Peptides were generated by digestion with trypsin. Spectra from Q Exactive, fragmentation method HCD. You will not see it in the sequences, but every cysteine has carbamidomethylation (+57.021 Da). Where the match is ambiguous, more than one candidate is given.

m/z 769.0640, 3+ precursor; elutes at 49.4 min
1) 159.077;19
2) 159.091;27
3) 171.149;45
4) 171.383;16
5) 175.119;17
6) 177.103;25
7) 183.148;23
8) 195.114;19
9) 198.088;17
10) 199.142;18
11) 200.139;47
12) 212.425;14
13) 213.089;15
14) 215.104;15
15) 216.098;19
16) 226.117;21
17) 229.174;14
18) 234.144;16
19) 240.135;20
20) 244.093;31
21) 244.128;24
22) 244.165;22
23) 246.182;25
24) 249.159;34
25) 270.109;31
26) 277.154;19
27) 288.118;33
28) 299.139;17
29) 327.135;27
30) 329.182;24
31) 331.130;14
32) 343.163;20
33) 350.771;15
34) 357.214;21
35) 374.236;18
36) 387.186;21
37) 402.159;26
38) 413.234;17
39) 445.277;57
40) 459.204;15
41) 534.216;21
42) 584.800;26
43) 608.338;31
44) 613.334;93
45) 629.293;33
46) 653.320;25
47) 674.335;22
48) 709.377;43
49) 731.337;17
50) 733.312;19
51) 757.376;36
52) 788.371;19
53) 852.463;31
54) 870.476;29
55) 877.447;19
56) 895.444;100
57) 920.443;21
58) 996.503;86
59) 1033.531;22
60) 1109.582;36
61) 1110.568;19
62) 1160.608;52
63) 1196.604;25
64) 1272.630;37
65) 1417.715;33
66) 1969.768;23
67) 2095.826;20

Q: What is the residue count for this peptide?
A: Length: 20 residues.

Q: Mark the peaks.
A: 246.182 = y2, 374.236 = y3, 445.277 = y4, 608.338 = y5, 709.377 = y6, 895.444 = y8, 996.503 = y9, 1109.582 = y10, 1272.630 = y11, 200.139 = b2, 329.182 = b3, 629.293 = b6, 757.376 = b7, 870.476 = b8, 1033.531 = b9, 1196.604 = b10, 357.214 = y3-NH3, 877.447 = y8-H2O, 1417.715 = y12-H2O, 852.463 = b8-H2O, 159.077 = int. TG, 216.098 = int. QD-CO, 244.093 = int. QD, 244.128 = int. DK, 249.159 = int. IY-CO, 270.109 = int. TGE-H2O, 277.154 = int. IY, 288.118 = int. TGE, 299.139 = int. YY-CO, 327.135 = int. YY

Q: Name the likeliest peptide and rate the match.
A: AKEGQDKIYYLTGETYAQVK, almost certain

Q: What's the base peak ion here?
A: Ion y8 is the peak at m/z 895.444: the last 8 residues (GETYAQVK), charge 1+.